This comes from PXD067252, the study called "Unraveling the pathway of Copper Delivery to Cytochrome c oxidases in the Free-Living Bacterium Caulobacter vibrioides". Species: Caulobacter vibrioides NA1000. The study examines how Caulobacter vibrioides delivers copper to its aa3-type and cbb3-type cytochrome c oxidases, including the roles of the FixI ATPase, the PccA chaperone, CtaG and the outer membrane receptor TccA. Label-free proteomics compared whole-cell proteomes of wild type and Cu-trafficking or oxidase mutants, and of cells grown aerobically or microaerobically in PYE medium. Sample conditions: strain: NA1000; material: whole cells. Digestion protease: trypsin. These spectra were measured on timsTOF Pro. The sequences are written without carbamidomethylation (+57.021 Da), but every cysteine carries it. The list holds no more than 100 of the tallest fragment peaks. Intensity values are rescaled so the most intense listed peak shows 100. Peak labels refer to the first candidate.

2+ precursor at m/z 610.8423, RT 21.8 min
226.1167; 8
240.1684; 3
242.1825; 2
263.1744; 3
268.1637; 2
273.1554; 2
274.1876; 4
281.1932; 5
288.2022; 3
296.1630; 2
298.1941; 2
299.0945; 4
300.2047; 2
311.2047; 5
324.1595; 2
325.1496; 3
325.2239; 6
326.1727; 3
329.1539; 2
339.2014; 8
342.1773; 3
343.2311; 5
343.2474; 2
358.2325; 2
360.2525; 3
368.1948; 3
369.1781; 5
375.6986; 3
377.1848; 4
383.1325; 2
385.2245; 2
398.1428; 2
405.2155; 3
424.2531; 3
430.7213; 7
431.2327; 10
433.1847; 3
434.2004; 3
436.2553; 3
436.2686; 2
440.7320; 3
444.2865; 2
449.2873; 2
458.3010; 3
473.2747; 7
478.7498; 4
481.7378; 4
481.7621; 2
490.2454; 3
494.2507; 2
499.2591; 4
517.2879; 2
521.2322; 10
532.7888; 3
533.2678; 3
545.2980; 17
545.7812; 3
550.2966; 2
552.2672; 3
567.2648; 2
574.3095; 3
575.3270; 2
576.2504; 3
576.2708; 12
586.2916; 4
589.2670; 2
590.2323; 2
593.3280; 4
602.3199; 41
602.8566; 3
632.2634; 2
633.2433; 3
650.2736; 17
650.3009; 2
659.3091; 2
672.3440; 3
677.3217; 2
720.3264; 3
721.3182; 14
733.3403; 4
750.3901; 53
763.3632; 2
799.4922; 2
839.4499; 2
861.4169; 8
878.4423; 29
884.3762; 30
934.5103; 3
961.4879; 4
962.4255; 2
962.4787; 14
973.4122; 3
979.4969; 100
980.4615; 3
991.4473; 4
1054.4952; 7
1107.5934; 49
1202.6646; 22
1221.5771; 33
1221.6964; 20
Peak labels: 979.4969 [y8]; 750.3901 [y6]; 1107.5934 [y9]; 602.3199 [p-NH3 2+]; 878.4423 [y7]; 545.2980 [y9-H2O 2+]; 962.4787 [y8-NH3]; 861.4169 [y7-NH3]; 430.7213 [y7-H2O 2+]; 325.2239 [b3-H2O]; 343.2311 [b3]; 961.4879 [y8-H2O]; 586.2916 [y5-NH3]; 499.2591 [y4-NH3]; 481.7378 [y8-NH3 2+]; 490.2454 [y8 2+]; 545.7812 [y9-NH3 2+]; 342.1773 [internal NNI]; 375.6986 [y6 2+]; 288.2022 [y2]; 385.2245 [y3-NH3]; 242.1825 [b2]
Putative IDs:
1. LKTQFSNNIR [99%]
Elemental formula: C53H89N17O16
Error: +2.2 ppm
Intensity explained: 49%
Bond coverage: 5 of 9
Organism: Caulobacter vibrioides
Neutral mass: 1219.670 Da
Order taken from the database: F5-N8, I9-R10